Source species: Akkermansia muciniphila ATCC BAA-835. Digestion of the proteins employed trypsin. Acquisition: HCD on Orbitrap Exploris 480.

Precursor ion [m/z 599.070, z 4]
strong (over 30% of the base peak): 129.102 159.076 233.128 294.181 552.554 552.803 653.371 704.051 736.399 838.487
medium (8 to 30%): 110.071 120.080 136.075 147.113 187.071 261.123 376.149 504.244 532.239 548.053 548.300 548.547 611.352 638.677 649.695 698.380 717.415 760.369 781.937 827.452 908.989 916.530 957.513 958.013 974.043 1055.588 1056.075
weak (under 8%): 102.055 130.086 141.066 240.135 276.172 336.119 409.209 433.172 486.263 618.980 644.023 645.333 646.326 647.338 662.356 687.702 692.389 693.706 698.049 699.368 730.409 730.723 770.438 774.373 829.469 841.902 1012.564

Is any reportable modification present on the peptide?
No modification to report.

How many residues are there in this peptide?
21 amino acid residues.

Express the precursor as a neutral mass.
Multiplying (m/z − 1.00728) by 4 gives a neutral mass of 2392.251 Da.

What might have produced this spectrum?
* DAPYDGVLEKPLRITGMKDFK (almost certain)

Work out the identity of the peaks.
147.113 (y1), 294.181 (y2), 409.209 (y3), 548.300 (y9^2+), 653.371 (y11^2+), 717.415 (y12^2+), 781.937 (y13^2+), 838.487 (y14^2+), 916.530 (y16^2+), 611.352 (y16^3+), 974.043 (y17^2+), 649.695 (y17^3+), 704.051 (y18^3+), 736.399 (y19^3+), 552.554 (y19^4+), 187.071 (b2), 662.356 (b18^3+), 129.102 (y1-18), 130.086 (y1-17), 276.172 (y2-18), 829.469 (y14-18^2+), 159.076 (a2), 233.128 (int(PY-28)), 261.123 (int(PY)), 336.119 (int(YDG)), 376.149 (int(PYD)), 433.172 (int(PYDG)), 532.239 (int(PYDGV)), 102.055 (imm E), 120.080 (imm F), 136.075 (imm Y), 552.803 (y19^4+ M+1)